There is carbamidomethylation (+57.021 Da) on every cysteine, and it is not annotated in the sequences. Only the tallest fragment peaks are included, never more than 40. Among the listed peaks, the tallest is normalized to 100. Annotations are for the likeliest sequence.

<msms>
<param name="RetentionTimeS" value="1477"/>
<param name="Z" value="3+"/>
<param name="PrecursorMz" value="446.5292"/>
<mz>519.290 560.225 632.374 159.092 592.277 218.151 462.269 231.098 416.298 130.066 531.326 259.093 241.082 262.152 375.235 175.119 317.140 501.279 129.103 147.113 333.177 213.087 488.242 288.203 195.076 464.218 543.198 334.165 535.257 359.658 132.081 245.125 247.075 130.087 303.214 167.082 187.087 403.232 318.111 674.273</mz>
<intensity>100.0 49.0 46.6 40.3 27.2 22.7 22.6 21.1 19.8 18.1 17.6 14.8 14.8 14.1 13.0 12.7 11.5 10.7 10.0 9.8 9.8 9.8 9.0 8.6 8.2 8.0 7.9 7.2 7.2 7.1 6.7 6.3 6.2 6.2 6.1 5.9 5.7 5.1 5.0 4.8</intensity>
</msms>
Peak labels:
- y1 +K, 147.113
- y2 +A, 218.151
- y3 +D, 333.177
- y4 +M, 464.218
- y5 +A, 535.257
- y6 +G, 592.277
- b2 +RC, 317.140
- b4 +QD, 560.225
- y1-H2O, 129.103
- y1-NH3, 130.087
- b4-NH3, 543.198
- int AMD, 318.111
- W immonium, 159.092
Leading candidate: RCQDWGAMDAK (prob. 0.99)
Monoisotopic mass: 1336.5652 Da | Mass error: +0.4 ppm | Intensity explained: 34% | Backbone bonds with an ion: 8 of 10 | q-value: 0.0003 | Protein's organism: Homo sapiens

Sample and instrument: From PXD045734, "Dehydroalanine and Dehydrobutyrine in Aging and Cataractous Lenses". The sample material stems from Homo sapiens. Sample conditions: material: lens fiber cells; extract: urea-soluble fraction. Proteins were cut into peptides with trypsin. Instrument used: Q Exactive. Fragmentation used: HCD.